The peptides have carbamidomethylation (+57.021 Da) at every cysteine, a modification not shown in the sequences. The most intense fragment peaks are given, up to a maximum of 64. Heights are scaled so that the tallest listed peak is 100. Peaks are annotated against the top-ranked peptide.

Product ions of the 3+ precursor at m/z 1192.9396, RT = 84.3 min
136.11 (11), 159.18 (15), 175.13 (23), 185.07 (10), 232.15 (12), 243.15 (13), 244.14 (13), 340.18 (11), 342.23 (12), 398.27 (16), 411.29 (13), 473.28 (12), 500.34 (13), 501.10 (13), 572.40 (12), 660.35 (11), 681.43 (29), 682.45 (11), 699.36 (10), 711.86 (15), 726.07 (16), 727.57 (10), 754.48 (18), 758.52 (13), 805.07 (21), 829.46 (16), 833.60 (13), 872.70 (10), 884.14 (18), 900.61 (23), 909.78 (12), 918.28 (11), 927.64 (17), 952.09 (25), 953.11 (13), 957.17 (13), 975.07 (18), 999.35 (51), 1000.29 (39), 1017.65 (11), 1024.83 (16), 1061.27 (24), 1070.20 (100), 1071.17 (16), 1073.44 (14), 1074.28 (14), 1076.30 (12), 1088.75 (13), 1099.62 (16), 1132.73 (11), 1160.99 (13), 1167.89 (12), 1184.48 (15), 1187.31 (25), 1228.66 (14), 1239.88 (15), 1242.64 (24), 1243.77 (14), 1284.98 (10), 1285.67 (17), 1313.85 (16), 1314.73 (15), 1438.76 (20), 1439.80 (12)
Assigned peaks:
- 175.13: y1
- 232.15: y2
- 473.28: y5
- 572.40: y6
- 758.52: y8
- 829.46: y9
- 900.61: y10
- 1099.62: y12
- 1228.66: y13
- 1438.76: y15
- 1132.73: y24++
- 398.27: b4
- 681.43: b7
- 1242.64: b12
- 726.07: b14++
- 754.48: b15++
- 805.07: b16++
- 833.60: b17++
- 884.14: b18++
- 927.64: b19++
- 1070.20: b22++
- 1239.88: b25++
- 342.23: y4-H2O
- 975.07: b20-H2O++
- 1285.67: a13
- 136.11: imm. Y
- 682.45: b7 13C
- 1243.77: b12 13C
- 1439.80: y15 13C
Peptide call: AGLRPADVGYLEAHGTGTSLGDPIEAQAAGEVLGAGR (0.99)
PTMs: none
Precursor error: +0.0 ppm
Bonds covered: 20 of 36
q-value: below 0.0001
Protein: Polyketide synthase (pks, Q3L885)
Position in protein: 306-342
Species: Mycolicibacterium smegmatis
Neutral mass: 3575.797 Da
Order not fixed by the main ion series: A1-R4, P5-D7, V8-E12, L20-D22, P23-I24, A26-Q27, G30-E31, L33-A35

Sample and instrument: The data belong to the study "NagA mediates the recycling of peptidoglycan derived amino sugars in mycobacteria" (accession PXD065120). This sample is of Mycolicibacterium smegmatis origin. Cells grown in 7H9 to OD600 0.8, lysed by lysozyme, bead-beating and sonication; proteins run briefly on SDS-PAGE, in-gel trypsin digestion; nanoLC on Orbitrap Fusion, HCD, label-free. Recorded for this sample: material: whole cells; medium: Middlebrook 7H9; time: mid-exponential phase (OD600 0.8); genotype: wild type. Cleaved with trypsin. Mass spectrometer used: Orbitrap Fusion. Low-resolution MS/MS; allow 0.5 m/z on fragment masses.